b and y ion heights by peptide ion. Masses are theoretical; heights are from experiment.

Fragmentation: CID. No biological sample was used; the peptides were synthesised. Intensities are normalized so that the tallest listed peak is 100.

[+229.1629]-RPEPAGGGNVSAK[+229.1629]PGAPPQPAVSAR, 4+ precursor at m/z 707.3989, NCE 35
300.677	2	y6^2
306.687	17	b3^2
333.188	3	y3
355.213	4	b4^2
386.271	4	b1
390.732	2	b5^2
413.233	3	y8^2
419.243	2	b6^2
432.257	2	y4
447.753	2	b7^2
461.759	40	y9^2
476.264	3	b8^2
503.294	3	y5
525.788	1	y11^2
533.286	30	b9^2
554.988	7	y15^3
560.658	100	b13^3
574.315	6	y12^2
582.820	21	b10^2
593.009	2	b14^3
600.346	43	y6
612.367	29	b3
626.336	19	b11^2
635.695	84	b16^3
661.854	9	b12^2
668.046	11	b17^3
700.397	1	b18^3
728.405	3	y7
739.076	1	y22^3
743.083	21	b19^3
752.943	9	y13^2
780.457	1	b5
788.462	8	y14^2
799.113	4	b21^3
825.458	21	y8
831.978	35	y15^2
837.478	2	b6
840.483	35	b13^2
861.147	2	b23^3
881.512	7	y16^2
884.826	2	b24^3
889.010	2	b14^2
894.500	1	b7
917.520	8	b15^2
922.510	38	y9
938.534	17	y17^2
951.521	2	b8
953.039	61	b16^2
967.044	3	y18^2
993.548	2	y10
995.555	3	y19^2
1024.066	5	y20^2
1050.569	3	y11
1059.584	1	y21^2
1065.564	5	b9
1108.111	17	y22^2
1114.121	8	b19^2
1147.622	31	y12
1164.632	2	b10
1322.701	1	b12

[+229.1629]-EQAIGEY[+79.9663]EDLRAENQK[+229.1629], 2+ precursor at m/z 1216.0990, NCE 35
359.213	3	b1
376.276	21	y1
487.271	14	b2
504.334	2	y2
558.308	18	b3
601.838	3	y8^2
618.377	21	y3
671.393	32	b4
728.414	9	b5
747.420	2	y4
787.874	2	y10^2
807.374	2	b11^2
818.457	12	y5
857.457	16	b6
880.906	4	y12^2
937.448	2	y13^2
964.435	2	b14^2
972.967	1	y14^2
974.558	10	y6
1028.465	22	b15^2
1036.996	2	y15^2
1087.642	100	y7
1100.486	7	b7
1202.669	6	y8
1229.529	5	b8
1331.712	3	y9
1344.556	66	b9
1457.640	5	b10
1574.741	7	y10
1613.741	6	b11
1684.778	2	b12
1703.784	1	y11
1760.805	14	y12
1813.821	6	b13
1873.889	3	y13
1927.864	4	b14
1944.927	5	y14

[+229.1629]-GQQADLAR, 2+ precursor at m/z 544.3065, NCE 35
175.119	10	y1
287.192	2	b1
359.240	71	y3
415.250	6	b2
474.267	3	y4
614.346	4	b4
673.363	3	y6
729.373	100	b5
801.421	2	y7
842.457	9	b6
913.494	14	b7

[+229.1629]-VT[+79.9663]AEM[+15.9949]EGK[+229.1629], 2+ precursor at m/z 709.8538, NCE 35
329.239	16	b1
376.276	6	y1
433.297	30	y2
510.253	25	b2
545.738	4	y7^2
562.340	10	y3
581.290	12	b3
838.418	21	y5
857.368	7	b5
909.455	100	y6
986.410	14	b6
1043.432	2	b7
1090.469	4	y7

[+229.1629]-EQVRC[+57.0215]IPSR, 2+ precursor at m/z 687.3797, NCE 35
262.151	1	y2
359.213	48	b1
371.724	9	b4^2
444.248	3	y7^2
451.739	19	b5^2
472.288	14	y4
487.271	22	b2
508.277	100	y8^2
556.808	13	b7^2
586.340	20	b3
600.324	52	b8^2
632.318	35	y5
742.441	20	b4
788.420	3	y6
887.488	4	y7
902.472	6	b5
1015.556	35	b6
1112.608	1	b7
1199.640	35	b8

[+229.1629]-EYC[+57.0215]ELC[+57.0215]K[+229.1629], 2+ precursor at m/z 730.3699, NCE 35
359.213	64	b1
376.276	35	y1
522.276	36	b2
536.306	69	y2
649.390	81	y3
682.307	26	b3
778.433	40	y4
811.349	93	b4
924.433	51	b5
938.464	67	y5
1084.464	30	b6
1101.527	100	y6

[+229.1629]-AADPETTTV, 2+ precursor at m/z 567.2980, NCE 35
219.134	40	y2
320.182	10	y3
421.229	10	y4
487.271	20	b3
713.367	20	b5
814.414	40	b6
915.462	100	b7

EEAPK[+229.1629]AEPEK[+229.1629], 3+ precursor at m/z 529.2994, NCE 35
259.092	2	b2
301.689	49	y3^2
330.130	4	b3
366.210	1	y4^2
376.276	11	y1
392.724	4	b5^2
428.242	7	b6^2
492.764	88	b7^2
505.318	8	y2
541.290	1	b8^2
602.371	100	y3
605.811	9	b9^2
628.884	18	y7^2
664.403	3	y8^2
728.924	3	y9^2
731.414	6	y4
802.451	2	y5
855.477	1	b6
984.520	7	b7

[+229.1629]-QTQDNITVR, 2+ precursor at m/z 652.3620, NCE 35
274.187	2	y2
358.229	20	b1
359.198	4	y6^2
375.235	4	y3
459.276	6	b2
488.319	3	y4
587.335	8	b3
602.362	100	y5
702.362	93	b4
717.389	6	y6
816.405	14	b5
845.448	5	y7
929.489	16	b6
946.495	26	y8
1030.537	11	b7
1129.605	12	b8

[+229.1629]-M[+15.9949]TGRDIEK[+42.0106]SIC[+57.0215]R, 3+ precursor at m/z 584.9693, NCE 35
175.119	7	y1
335.150	19	y2
346.192	12	b4^2
353.189	3	y5^2
377.206	7	b1
403.705	45	b5^2
448.234	17	y3
460.247	5	b6^2
474.253	1	y7^2
478.253	9	b2
524.768	63	b7^2
535.266	49	y4
609.821	23	b8^2
638.327	100	y10^2
653.337	45	b9^2
688.851	42	y11^2
691.376	2	b4
705.371	89	y5
709.879	40	b10^2
789.895	53	b11^2
834.414	28	y6
947.498	43	y7
1048.529	7	b7
1062.525	13	y8

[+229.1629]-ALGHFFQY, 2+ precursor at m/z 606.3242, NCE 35
301.207	2	b1
304.690	8	b4^2
310.140	7	y2
378.224	28	b5^2
414.291	3	b2
451.758	29	b6^2
457.208	6	y3
471.313	6	b3
515.787	100	b7^2
755.440	25	b5
902.509	31	b6

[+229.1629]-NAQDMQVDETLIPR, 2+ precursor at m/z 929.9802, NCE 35
272.172	6	y2
344.213	15	b1
385.256	5	y3
415.250	12	b2
471.766	2	y8^2
498.340	5	y4
543.309	16	b3
599.388	30	y5
601.316	2	y10^2
658.336	100	b4
728.430	91	y6
789.376	16	b5
843.457	15	y7
917.435	15	b6
942.525	8	y8
1016.503	21	b7
1070.584	9	y9
1131.530	74	b8
1201.625	78	y10
1260.573	17	b9
1316.651	13	y11
1361.620	5	b10
1444.710	8	y12
1474.704	10	b11
1515.747	13	y13
1587.789	20	b12
1684.841	5	b13

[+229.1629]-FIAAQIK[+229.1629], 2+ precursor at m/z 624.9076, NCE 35
344.731	3	y4^2
376.276	65	y1
377.239	89	b1
489.360	47	y2
490.323	79	b2
561.360	66	b3
617.418	22	y3
632.397	25	b4
688.456	60	y4
759.493	100	y5
760.456	87	b5
872.577	71	y6
873.540	64	b6